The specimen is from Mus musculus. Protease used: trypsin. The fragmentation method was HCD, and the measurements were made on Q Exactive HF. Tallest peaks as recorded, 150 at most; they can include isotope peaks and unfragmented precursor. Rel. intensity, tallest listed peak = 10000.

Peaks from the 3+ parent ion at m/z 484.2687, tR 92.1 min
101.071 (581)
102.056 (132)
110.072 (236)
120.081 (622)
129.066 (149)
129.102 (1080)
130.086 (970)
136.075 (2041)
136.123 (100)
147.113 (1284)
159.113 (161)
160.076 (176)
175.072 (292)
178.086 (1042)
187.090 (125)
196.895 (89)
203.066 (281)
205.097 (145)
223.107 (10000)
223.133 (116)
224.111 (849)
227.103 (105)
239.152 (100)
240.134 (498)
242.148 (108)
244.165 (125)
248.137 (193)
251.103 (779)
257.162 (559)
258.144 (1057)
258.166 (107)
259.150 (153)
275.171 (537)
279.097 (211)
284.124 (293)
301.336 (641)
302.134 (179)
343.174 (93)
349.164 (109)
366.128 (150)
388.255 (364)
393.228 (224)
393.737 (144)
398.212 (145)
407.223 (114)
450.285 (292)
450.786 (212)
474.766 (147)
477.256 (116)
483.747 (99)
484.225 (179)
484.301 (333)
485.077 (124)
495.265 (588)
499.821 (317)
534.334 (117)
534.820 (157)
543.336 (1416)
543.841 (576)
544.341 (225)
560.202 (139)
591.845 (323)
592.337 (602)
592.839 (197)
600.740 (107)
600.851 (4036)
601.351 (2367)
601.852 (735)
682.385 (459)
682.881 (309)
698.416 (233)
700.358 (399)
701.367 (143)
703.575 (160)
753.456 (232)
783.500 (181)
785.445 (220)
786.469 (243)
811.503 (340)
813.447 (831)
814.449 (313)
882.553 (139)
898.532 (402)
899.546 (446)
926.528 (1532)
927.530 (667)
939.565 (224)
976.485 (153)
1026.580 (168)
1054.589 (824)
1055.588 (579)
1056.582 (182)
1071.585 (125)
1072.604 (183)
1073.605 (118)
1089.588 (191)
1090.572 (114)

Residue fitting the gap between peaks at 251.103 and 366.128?
The separation is 115.025, consistent with aspartate (D) at residue mass 115.027.

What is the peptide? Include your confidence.
SYDSVIRELLQK
Certainty: 99%

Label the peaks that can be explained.
147.113 y1
275.171 y2
388.255 y3
450.285 y7(2+)
499.821 y8(2+)
543.336 y9(2+)
600.851 y10(2+)
682.385 y11(2+)
251.103 b2
366.128 b3
129.102 y1-H2O
130.086 y1-NH3
257.162 y2-H2O
258.144 y2-NH3
534.334 y9-H2O(2+)
534.820 y9-NH3(2+)
591.845 y10-H2O(2+)
592.337 y10-NH3(2+)
223.107 a2
175.072 DS-CO internal
203.066 DS internal
242.148 LQ internal
279.097 YD internal
284.124 DSV-H2O internal
302.134 DSV internal
101.071 Imm-Q
102.056 Imm-E
136.075 Imm-Y
224.111 a2+i
258.166 y2-H2O+i
259.150 y2-NH3+i
450.786 y7(2+)+i
543.841 y9(2+)+i
544.341 y9(2+)+2i
592.839 y10-NH3(2+)+i
601.351 y10(2+)+i
601.852 y10(2+)+2i

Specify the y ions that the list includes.
y1, y2, y3, y7, y8, y9, y10 and y11.

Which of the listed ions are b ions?
b2 and b3.

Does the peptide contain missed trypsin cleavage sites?
1, after R7.

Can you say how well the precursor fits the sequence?
The expected m/z is 484.2682, making the error +1.1 ppm.